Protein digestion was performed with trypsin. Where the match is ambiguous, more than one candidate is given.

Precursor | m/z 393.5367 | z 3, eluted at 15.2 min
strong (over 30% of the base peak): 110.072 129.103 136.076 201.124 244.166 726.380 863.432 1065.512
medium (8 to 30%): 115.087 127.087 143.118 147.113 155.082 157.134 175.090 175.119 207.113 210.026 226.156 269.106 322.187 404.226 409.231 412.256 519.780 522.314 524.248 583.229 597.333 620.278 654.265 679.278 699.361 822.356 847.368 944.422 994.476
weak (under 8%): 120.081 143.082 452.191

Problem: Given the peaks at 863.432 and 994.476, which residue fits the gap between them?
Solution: The step is 131.044; methionine (M) has residue mass 131.040 and matches it.

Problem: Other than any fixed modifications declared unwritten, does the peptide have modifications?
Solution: None to report.

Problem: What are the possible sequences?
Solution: LAMHENAPAPK 99%

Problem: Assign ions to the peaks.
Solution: y8 = 863.432, y2 = 244.166, imm(H) = 110.072, y7 = 726.380, y1-18 = 129.103, y10 = 1065.512, y2-18 = 226.156, y4 = 412.256, a2 = 157.134, y9 = 994.476, int. MH = 269.106, y6 = 597.333, y1 = 147.113, b8-17 = 847.368, int. HENA = 452.191